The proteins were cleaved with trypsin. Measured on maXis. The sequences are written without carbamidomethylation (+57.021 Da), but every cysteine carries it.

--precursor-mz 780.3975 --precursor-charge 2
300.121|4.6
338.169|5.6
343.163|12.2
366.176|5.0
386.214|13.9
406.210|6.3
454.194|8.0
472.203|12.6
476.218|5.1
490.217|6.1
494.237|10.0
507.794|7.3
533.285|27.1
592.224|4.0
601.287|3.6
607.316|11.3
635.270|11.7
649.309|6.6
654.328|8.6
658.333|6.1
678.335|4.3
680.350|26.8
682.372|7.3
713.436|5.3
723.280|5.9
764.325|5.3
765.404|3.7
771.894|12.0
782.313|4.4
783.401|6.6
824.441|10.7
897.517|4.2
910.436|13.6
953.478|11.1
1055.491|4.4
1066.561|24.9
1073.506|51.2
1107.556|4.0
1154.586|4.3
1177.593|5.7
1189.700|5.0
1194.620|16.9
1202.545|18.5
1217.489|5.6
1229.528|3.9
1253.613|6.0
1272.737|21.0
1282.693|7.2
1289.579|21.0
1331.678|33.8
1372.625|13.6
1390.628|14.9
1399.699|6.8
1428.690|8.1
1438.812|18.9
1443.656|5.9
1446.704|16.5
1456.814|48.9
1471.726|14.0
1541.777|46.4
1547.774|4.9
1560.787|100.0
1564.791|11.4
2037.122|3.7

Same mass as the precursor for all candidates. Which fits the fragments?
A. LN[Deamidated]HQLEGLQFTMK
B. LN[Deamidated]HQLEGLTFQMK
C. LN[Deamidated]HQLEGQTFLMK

B, that is, LN[Deamidated]HQLEGLTFQMK.

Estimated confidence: 98%
Assigned peaks: 366.18 = b3; 406.21 = y3; 494.24 = b4; 607.32 = b5; 654.33 = y5; 824.44 = y7; 953.48 = y8; 1066.56 = y9; 1154.59 = b10; 1177.59 = y10-17; 1194.62 = y10; 1331.68 = y11; 1428.69 = y12-18; 1446.70 = y12